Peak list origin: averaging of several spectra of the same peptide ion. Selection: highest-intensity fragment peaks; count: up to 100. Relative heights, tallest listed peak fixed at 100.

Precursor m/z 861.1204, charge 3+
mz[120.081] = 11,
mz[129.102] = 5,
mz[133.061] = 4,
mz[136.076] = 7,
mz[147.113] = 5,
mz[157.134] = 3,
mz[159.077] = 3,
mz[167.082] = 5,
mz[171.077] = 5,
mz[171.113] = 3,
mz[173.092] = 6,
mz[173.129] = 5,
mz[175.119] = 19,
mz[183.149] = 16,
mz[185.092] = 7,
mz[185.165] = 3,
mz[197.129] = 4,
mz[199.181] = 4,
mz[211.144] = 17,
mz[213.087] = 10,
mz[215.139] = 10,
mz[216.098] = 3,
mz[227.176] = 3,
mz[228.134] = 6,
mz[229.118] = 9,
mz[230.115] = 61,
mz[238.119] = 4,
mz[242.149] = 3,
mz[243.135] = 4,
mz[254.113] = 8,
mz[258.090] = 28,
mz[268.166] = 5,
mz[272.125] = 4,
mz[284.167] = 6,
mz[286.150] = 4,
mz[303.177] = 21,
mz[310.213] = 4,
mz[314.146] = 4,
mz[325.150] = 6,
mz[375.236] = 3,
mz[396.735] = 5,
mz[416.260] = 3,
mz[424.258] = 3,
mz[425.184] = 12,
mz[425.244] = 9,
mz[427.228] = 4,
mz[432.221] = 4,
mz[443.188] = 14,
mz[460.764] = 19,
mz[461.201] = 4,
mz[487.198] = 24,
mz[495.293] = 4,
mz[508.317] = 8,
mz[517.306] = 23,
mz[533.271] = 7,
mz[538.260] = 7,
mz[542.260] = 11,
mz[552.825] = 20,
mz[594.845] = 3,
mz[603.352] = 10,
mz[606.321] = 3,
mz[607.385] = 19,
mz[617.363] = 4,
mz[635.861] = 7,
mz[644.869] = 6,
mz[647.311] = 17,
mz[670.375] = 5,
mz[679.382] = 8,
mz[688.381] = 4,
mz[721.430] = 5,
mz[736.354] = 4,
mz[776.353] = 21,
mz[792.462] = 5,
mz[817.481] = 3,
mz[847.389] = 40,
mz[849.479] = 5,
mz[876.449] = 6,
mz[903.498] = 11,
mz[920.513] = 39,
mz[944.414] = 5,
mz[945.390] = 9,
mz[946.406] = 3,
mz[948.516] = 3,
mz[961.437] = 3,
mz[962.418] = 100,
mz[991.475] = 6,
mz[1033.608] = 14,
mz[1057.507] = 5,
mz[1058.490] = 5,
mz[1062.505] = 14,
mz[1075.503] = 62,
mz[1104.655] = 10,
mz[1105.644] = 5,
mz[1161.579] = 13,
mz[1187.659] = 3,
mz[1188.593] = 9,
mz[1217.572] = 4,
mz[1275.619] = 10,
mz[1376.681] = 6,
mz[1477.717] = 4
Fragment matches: 175.119: y1 +R, 303.177: y2 +Q, 432.221: y3 +E, 533.271: y4 +T, 647.311: y5 +N, 776.353: y6 +E, 847.389: y7 +A, 962.418: y8 +N[+0.9840], 1075.503: y9 +I, 538.260: y9(2+), 1188.593: y10 +L, 1275.619: y11 +S, 1376.681: y12 +T, 1477.717: y13 +T, 211.144: b2 +PL, 508.317: b5 +SPL, 607.385: b6 +V, 721.430: b7 +N, 792.462: b8 +A, 849.479: b9 +G, 920.513: b10 +A, 1033.608: b11 +I, 1104.655: b12 +A, 286.150: y2-17, 944.414: y8-18, 945.390: y8-17, 1058.490: y9-17, 903.498: b10-17, 183.149: a2, 167.082: internal SP-18, 173.092: internal AT, 185.092: internal SP, 199.181: internal LI-28, 216.098: internal NT, 227.176: internal LI, 229.118: internal IN[+0.9840], 242.149: internal GAI, 310.213: internal PLV, 314.146: internal NAGA, 424.258: internal PLVN, 495.293: internal PLVNA, 946.406: y8-17 M+1, 1105.644: b12 M+1
Ranking:
  PLSPLVNAGAIATTSLIN[+0.9840]AENTEQR (prob. 0.99)
Mods: deamidation on N18
Calculated mass: 2580.3395 Da
Intensity explained: 54%
Bond coverage: 21 of 24
Order not fixed by the main ion series: P1-L2, S3-L5

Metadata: Taxonomy: Escherichia coli. Precursors were fragmented using HCD.